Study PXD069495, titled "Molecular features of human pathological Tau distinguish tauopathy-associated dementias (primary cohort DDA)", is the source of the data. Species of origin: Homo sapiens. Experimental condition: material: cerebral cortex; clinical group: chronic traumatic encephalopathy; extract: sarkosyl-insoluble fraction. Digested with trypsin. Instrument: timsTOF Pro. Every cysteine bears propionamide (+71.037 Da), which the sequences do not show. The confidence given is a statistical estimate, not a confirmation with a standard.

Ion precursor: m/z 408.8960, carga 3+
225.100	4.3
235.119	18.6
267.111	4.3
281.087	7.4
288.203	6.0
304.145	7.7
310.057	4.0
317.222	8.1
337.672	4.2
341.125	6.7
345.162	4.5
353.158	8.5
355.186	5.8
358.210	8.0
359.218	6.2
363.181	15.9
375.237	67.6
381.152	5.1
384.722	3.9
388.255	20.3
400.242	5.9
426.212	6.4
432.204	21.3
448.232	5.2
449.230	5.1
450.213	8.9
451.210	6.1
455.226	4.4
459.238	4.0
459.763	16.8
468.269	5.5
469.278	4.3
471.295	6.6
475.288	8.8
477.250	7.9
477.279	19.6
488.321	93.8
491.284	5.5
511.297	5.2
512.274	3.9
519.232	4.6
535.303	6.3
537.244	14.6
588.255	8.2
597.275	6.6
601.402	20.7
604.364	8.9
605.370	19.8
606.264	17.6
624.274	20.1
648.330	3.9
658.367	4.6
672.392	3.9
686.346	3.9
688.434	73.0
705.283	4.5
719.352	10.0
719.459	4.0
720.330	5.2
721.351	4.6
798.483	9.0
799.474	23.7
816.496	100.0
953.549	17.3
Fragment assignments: 288.20 [y2+ +IR], 375.24 [y3+ +S], 488.32 [y4+ +L], 601.40 [y5+ +L], 688.43 [y6+ +S], 816.50 [y7+ +Q], 953.55 [y8+ +H], 477.28 [y8++], 537.24 [b5+], 624.27 [b6+ +S], 358.21 [y3-NH3+], 471.30 [y4-NH3+], 798.48 [y7-H2O+], 799.47 [y7-NH3+], 400.24 [y7-NH3++], 468.27 [y8-H2O++], 519.23 [b5-H2O+], 606.26 [b6-H2O+], 719.35 [b7-H2O+], 720.33 [b7-NH3+], 235.12 [internal-PH], 353.16 [internal-HQS], 363.18 [internal-PHQ], 450.21 [internal-SPHQ]
Proposed sequence: SSPHQSLLSIR
Assignment confidence: very high
Modified residues: none; Mass error: +3.2 ppm; Matched intensity: 68%; Cleavages seen: 7 of 10; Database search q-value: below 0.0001; Observed mass: 1223.666 Da; Cleavage: one end was not made by the enzyme; Order taken from the database: S1-P3, I10-R11